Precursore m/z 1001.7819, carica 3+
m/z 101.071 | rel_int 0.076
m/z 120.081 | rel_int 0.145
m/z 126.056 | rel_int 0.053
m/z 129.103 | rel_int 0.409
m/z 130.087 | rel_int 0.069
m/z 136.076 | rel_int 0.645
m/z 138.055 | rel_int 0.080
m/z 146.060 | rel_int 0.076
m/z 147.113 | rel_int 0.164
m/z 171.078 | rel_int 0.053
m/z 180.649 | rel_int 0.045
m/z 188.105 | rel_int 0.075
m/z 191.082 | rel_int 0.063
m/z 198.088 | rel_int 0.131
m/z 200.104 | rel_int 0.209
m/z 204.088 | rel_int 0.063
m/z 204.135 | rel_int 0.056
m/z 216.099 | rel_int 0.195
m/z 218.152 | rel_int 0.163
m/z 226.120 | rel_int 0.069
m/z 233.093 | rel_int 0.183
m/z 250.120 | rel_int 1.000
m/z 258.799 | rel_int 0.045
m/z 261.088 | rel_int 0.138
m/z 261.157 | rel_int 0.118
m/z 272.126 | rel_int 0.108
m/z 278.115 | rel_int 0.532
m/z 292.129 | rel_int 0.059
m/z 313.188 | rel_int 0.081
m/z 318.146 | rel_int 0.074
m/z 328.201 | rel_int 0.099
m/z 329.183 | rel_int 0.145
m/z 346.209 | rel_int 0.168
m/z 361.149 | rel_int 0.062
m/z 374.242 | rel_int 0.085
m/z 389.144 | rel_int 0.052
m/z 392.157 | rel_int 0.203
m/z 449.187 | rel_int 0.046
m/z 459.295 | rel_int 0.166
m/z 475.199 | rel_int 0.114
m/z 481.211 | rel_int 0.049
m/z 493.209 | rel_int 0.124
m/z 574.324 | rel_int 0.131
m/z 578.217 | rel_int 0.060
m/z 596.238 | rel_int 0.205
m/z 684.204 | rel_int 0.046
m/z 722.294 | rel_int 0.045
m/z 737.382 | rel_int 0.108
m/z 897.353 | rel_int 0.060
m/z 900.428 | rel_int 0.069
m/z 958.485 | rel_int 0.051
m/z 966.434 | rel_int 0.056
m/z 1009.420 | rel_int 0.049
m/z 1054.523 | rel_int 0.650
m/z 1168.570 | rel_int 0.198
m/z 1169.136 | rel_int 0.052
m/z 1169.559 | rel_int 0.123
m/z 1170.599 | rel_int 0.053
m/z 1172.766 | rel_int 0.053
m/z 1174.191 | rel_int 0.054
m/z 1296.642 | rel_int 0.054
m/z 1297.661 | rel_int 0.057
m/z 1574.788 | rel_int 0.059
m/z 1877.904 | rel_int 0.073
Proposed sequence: NYNTFGSAEAATSDDYKNPGYYDIQAK [almost certain, 99%]
Chemical formula: C132H187N33O48; Precursor error: +1.1 ppm; Intensity explained: 77%; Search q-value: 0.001; Specificity: one end was not made by the enzyme
Annotated peaks:
m/z 101.071 | rel_int 0.076 | ann imm. Q
m/z 120.081 | rel_int 0.145 | ann imm. F
m/z 126.056 | rel_int 0.053 | ann ?
m/z 129.103 | rel_int 0.409 | ann y1-H2O
m/z 130.087 | rel_int 0.069 | ann y1-NH3
m/z 136.076 | rel_int 0.645 | ann imm. Y
m/z 138.055 | rel_int 0.080 | ann ?
m/z 146.060 | rel_int 0.076 | ann ?
m/z 147.113 | rel_int 0.164 | ann y1
m/z 171.078 | rel_int 0.053 | ann ?
m/z 180.649 | rel_int 0.045 | ann ?
m/z 188.105 | rel_int 0.075 | ann int. NT-CO
m/z 191.082 | rel_int 0.063 | ann ?
m/z 198.088 | rel_int 0.131 | ann int. NT-H2O
m/z 200.104 | rel_int 0.209 | ann int. QA
m/z 204.088 | rel_int 0.063 | ann ?
m/z 204.135 | rel_int 0.056 | ann ?
m/z 216.099 | rel_int 0.195 | ann int. NT
m/z 218.152 | rel_int 0.163 | ann y2
m/z 226.120 | rel_int 0.069 | ann ?
m/z 233.093 | rel_int 0.183 | ann ?
m/z 250.120 | rel_int 1.000 | ann a2
m/z 258.799 | rel_int 0.045 | ann ?
m/z 261.088 | rel_int 0.138 | ann b2-NH3
m/z 261.157 | rel_int 0.118 | ann ?
m/z 272.126 | rel_int 0.108 | ann int. AEA
m/z 278.115 | rel_int 0.532 | ann b2
m/z 292.129 | rel_int 0.059 | ann int. FGS
m/z 313.188 | rel_int 0.081 | ann int. IQA
m/z 318.146 | rel_int 0.074 | ann int. PGY
m/z 328.201 | rel_int 0.099 | ann y3-H2O
m/z 329.183 | rel_int 0.145 | ann y3-NH3
m/z 346.209 | rel_int 0.168 | ann y3
m/z 361.149 | rel_int 0.062 | ann ?
m/z 374.242 | rel_int 0.085 | ann ?
m/z 389.144 | rel_int 0.052 | ann ?
m/z 392.157 | rel_int 0.203 | ann b3
m/z 449.187 | rel_int 0.046 | ann ?
m/z 459.295 | rel_int 0.166 | ann y4
m/z 475.199 | rel_int 0.114 | ann b4-H2O
m/z 481.211 | rel_int 0.049 | ann int. PGYY
m/z 493.209 | rel_int 0.124 | ann b4
m/z 574.324 | rel_int 0.131 | ann y5
m/z 578.217 | rel_int 0.060 | ann ?
m/z 596.238 | rel_int 0.205 | ann int. PGYYD
m/z 684.204 | rel_int 0.046 | ann ?
m/z 722.294 | rel_int 0.045 | ann ?
m/z 737.382 | rel_int 0.108 | ann y6
m/z 897.353 | rel_int 0.060 | ann ?
m/z 900.428 | rel_int 0.069 | ann ?
m/z 958.485 | rel_int 0.051 | ann ?
m/z 966.434 | rel_int 0.056 | ann y17-NH3^2
m/z 1009.420 | rel_int 0.049 | ann ?
m/z 1054.523 | rel_int 0.650 | ann y9
m/z 1168.570 | rel_int 0.198 | ann y10
m/z 1169.136 | rel_int 0.052 | ann ?
m/z 1169.559 | rel_int 0.123 | ann ?
m/z 1170.599 | rel_int 0.053 | ann ?
m/z 1172.766 | rel_int 0.053 | ann ?
m/z 1174.191 | rel_int 0.054 | ann ?
m/z 1296.642 | rel_int 0.054 | ann y11
m/z 1297.661 | rel_int 0.057 | ann ?
m/z 1574.788 | rel_int 0.059 | ann ?
m/z 1877.904 | rel_int 0.073 | ann ?

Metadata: Cleaved with trypsin. Mass spectrometer orbitrap, fragmentation HCD.